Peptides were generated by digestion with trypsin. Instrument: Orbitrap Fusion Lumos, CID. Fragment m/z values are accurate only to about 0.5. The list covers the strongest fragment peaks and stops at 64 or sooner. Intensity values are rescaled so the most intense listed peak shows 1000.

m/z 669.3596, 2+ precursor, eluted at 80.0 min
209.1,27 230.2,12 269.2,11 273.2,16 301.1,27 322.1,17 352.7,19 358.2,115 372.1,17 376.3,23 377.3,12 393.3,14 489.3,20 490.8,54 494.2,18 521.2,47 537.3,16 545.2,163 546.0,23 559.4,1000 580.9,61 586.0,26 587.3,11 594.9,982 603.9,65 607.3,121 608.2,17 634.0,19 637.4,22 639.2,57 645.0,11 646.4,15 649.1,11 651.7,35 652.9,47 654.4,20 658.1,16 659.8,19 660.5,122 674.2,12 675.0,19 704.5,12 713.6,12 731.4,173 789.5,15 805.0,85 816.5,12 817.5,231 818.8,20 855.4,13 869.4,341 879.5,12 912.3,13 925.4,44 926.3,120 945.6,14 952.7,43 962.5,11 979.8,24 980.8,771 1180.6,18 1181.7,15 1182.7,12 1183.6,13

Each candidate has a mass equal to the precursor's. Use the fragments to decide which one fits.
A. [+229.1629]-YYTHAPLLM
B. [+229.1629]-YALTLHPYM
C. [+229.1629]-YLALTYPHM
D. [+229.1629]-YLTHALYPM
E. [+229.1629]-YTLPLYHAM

Option: E; peptide: [+229.1629]-YTLPLYHAM. Matched ions (b and y): 5 for A, 4 for B, 3 for C, 6 for D and 13 for E.

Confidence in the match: 0.99
Marked peaks:
559.4: b(7)++
594.9: b(8)++
980.8: b(6)+
817.5: b(5)+
731.4: y(6)+
660.5: prec-H2O++
607.3: b(3)+
358.2: y(3)+
521.2: y(4)+
608.2: b(3)+ isotope